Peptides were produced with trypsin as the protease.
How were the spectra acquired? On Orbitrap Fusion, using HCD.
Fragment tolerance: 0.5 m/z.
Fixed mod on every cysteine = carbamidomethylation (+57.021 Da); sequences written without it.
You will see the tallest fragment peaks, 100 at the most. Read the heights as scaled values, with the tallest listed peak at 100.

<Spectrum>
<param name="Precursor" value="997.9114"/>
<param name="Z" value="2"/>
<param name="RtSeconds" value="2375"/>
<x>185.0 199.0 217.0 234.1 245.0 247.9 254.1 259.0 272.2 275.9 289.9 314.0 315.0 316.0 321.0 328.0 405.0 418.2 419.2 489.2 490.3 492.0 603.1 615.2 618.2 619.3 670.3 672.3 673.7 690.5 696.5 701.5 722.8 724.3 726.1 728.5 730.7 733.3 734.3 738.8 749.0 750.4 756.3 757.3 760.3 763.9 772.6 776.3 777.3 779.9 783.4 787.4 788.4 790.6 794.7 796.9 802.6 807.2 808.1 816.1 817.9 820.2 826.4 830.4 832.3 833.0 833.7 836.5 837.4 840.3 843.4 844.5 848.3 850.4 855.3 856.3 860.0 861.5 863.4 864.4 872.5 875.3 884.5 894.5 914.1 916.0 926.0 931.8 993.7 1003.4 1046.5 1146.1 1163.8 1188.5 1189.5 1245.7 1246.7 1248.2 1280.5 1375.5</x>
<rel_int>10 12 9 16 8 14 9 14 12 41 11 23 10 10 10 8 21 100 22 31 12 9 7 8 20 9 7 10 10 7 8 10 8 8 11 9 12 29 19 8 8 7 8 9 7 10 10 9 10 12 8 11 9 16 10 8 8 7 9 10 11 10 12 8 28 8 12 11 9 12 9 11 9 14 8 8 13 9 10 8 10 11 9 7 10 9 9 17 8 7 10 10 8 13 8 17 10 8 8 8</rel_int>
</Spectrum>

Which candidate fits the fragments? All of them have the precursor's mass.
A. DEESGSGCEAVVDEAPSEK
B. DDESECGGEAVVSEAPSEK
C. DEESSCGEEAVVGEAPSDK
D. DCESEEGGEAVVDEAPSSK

DCESEEGGEAVVDEAPSSK (D).

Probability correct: 99%
Annotated peaks:
234.1: y2+
321.0: y3+
418.2: y4+
489.2: y5+
618.2: y6+
733.3: y7+
832.3: y8+
1188.5: y12+
1245.7: y13+
275.9: b2+
405.0: b3+
492.0: b4+
750.4: b6+
807.2: b7+
217.0: y2-NH3+
603.1: b5-H2O+
247.9: a2+
419.2: y4+ 13C
490.3: y5+ 13C
619.3: y6+ 13C
1189.5: y12+ 13C
1246.7: y13+ 13C